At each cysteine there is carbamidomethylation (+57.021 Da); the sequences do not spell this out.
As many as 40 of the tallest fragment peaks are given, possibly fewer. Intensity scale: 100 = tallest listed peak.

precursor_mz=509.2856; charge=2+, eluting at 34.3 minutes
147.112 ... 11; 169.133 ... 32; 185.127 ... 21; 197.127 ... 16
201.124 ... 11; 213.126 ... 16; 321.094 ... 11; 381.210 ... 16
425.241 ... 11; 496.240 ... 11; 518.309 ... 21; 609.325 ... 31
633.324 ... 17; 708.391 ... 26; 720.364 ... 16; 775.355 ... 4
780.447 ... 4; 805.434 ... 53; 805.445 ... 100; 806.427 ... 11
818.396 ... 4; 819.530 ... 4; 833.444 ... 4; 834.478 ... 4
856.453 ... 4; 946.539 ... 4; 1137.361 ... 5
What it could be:
* (ac)-AVPVIDFSK (99%)
Modified residues: acetylation on the N-terminus
Elemental formula: C48H76N10O14
Monoisotopic mass: 1016.5542 Da
Explained intensity: 62%
Species: Cicer arietinum
Interpreted peaks: y7 = 805.445 | internal-VP-CO = 169.133 | y5 = 609.325 | y6 = 708.391 | a2 = 185.127 | internal-VP = 197.127 | b2 = 213.126 | y3 = 381.210 | y1 = 147.112 | internal-PVID = 425.241 | y4 = 496.240

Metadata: Taxonomy: Cicer arietinum. Digestion enzyme: trypsin. MS instrument: TripleTOF 6600.